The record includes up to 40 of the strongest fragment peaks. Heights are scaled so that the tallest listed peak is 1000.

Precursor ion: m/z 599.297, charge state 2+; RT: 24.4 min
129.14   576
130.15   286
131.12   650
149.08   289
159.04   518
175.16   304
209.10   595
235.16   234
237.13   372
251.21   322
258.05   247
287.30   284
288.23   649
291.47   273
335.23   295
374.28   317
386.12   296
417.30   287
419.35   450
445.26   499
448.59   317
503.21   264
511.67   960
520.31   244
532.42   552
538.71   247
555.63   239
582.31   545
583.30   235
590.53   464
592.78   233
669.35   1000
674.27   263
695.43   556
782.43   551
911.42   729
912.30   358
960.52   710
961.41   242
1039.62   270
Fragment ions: 175.16 y1 +R, 288.23 y2 +L, 417.30 y3 +E, 532.42 y4 +D, 669.35 y5 +H, 335.23 y5²⁺, 782.43 y6 +L, 911.42 y7 +E, 1039.62 y8 +Q, 520.31 y8²⁺, 159.04 b2 +SA, 287.30 b3 +Q, 131.12 a2, 590.53 prec-H2O²⁺, 912.30 y7 iso1
Match: SAQELHDELR - confident, 99%
Mods: none
Elemental formula: C49H80N16O19
Calculated monoisotopic mass: 1196.5786 Da
Cleavages seen: 8 of 9
From protein: Ferric uptake regulation protein (MSMEG_4487, A0R0S1)
Protein's organism: Mycolicibacterium smegmatis
Stretches of unproven order: S1-A2

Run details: The biological source of the sample is Mycolicibacterium smegmatis. Conditions of this sample: material: whole cells; medium: Middlebrook 7H9; time: mid-exponential phase (OD600 0.8); genotype: nagA deletion mutant. Digestion enzyme: trypsin. Recorded on Orbitrap Fusion. Fragment m/z values are accurate only to about 0.5.